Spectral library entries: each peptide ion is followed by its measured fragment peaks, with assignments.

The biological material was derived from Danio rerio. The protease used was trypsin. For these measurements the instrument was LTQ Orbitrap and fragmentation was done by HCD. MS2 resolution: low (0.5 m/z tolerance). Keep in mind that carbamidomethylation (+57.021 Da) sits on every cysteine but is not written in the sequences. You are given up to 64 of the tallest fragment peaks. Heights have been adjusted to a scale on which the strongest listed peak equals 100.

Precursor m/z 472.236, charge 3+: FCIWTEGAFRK
120.1	74	imm(F)
130.1	58	?
141.1	21	?
159.1	38	imm(W)
165.0	73	?
191.2	23	?
246.1	69	?
272.2	32	?
274.1	30	?
280.1	19	a2
289.8	43	y5++
291.0	16	?
300.2	19	?
308.1	63	b2
311.3	11	?
322.1	12	?
330.2	12	?
345.3	24	y6-H2O++
421.2	32	b3
450.2	52	y3
454.2	16	?
489.3	37	?
497.9	33	y8++
510.2	19	?
521.3	17	y4
522.4	19	?
554.5	35	y9++
578.3	100	y5
579.2	41	y5 isotope
608.0	9	?
625.5	8	y10-H2O++
634.4	32	y10++
680.3	11	a5
689.5	15	?
690.3	12	?
707.3	66	y6
708.3	30	?
719.3	7	?
724.4	6	?
725.5	10	?
790.3	13	?
808.4	87	y7
809.3	40	y7 isotope
810.3	9	?
830.2	5	?
848.4	7	?
866.3	5	a7
960.5	4	?
976.5	11	?
977.4	10	?
980.6	4	?
994.5	69	y8
995.4	28	y8 isotope
1003.2	1	?
1006.4	2	?
1022.4	2	?
1091.6	1	?
1096.2	1	?
1108.2	2	?
1121.5	2	?
1139.9	2	?
1151.2	1	?
1167.5	1	?
1228.6	1	?
ID confidence: 99%

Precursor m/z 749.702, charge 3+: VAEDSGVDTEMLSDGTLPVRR
129.2	7	?
136.1	5	?
143.1	32	a2
171.2	36	b2
172.1	5	?
199.2	9	?
200.1	5	?
201.2	10	?
211.2	4	?
216.1	3	?
227.2	15	?
245.0	3	?
300.2	8	b3
314.2	7	y2-NH3
326.0	4	?
371.2	8	?
397.5	4	?
399.9	13	y7++
415.3	5	b4
431.5	4	?
452.6	4	?
467.3	4	?
470.0	5	?
485.1	4	?
528.4	6	?
557.5	11	y10++
564.4	5	?
567.2	6	?
568.5	5	?
588.7	6	?
623.2	7	y11++
653.2	5	?
659.1	6	?
679.2	5	?
688.0	11	?
696.0	6	?
738.1	42	y13++
795.7	59	y14++
796.4	15	?
798.4	18	y7
827.5	6	?
833.9	8	?
845.4	14	y15++
873.7	48	y16++
874.6	20	?
893.8	11	?
907.9	6	?
917.3	71	y17++
918.0	33	?
965.3	6	?
974.7	59	y18++
975.5	22	?
1030.3	29	y19-H2O++
1039.3	100	y19++
1040.0	42	?
1061.1	9	?
1074.8	65	y20++
1075.5	24	?
1112.7	4	?
1171.5	3	?
1172.4	6	?
1173.4	4	?
1271.6	7	?
1272.5	7	?
ID confidence: 99%